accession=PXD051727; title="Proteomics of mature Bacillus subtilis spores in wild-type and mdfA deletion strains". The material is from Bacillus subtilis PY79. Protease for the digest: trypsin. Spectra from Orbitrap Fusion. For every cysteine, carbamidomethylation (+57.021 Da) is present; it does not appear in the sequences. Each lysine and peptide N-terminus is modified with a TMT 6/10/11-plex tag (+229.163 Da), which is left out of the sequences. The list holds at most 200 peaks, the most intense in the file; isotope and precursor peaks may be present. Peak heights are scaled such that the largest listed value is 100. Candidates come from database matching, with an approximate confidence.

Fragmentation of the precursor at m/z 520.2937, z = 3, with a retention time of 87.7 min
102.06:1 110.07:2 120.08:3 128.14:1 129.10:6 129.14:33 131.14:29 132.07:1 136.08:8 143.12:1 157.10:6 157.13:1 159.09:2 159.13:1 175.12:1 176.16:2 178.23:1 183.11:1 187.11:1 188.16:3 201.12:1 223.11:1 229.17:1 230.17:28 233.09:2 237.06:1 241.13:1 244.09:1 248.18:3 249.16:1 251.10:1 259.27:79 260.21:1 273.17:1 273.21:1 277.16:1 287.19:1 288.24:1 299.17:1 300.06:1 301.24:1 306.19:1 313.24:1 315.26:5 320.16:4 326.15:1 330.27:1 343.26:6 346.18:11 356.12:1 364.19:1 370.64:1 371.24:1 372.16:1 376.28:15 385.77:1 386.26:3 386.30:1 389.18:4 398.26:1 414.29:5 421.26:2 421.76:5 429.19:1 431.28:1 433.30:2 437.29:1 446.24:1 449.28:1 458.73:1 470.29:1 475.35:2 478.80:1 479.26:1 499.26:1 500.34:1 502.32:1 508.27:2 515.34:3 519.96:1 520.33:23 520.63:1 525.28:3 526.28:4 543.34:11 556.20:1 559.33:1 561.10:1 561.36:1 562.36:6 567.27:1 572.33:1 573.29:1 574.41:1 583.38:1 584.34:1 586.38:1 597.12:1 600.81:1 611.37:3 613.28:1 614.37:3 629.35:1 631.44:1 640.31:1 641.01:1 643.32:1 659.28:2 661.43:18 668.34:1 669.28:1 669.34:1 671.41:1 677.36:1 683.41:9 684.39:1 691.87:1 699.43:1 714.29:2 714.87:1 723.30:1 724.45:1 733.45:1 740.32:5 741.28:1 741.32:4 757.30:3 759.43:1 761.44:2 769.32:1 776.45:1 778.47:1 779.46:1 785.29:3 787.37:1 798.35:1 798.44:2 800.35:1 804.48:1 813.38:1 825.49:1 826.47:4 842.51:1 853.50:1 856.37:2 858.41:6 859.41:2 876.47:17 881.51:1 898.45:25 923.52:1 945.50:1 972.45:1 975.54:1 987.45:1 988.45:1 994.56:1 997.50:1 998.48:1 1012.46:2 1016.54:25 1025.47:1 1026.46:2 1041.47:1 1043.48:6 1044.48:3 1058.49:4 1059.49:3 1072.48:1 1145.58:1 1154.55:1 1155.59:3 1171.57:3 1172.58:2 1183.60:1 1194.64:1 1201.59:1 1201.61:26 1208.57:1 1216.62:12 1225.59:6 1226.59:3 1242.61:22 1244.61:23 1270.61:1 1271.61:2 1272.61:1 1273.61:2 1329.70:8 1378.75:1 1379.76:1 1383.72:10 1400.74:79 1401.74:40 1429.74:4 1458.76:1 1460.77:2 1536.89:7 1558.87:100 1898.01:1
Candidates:
1. LAEAFDVWK with a sodium ion in place of a proton (+21.982 Da) (unlocalised)	probable
From protein: Peroxiredoxin Bcp (ygaF, Q796Y8)
Marked peaks:
mz,ion
1558.87,precursor
129.14,reporter ion
131.14,reporter ion
230.17,intact tag
1016.54,y6
898.45,b6
661.43,y3
376.28,y1
1216.62,y8
543.34,b3
343.26,b1
562.36,y2
414.29,b2
315.26,a1
614.37,b4
515.34,a3
120.08,imm(F)
159.09,imm(W)
798.44,y4
761.44,b5
1145.58,y7
1183.60,b8
356.12,internal-AFD[Cation:Na]
945.50,y5
586.38,a4
386.30,a2
128.14,reporter ion
733.45,a5
573.29,y7++
102.06,imm(E)
273.17,y2-NH3++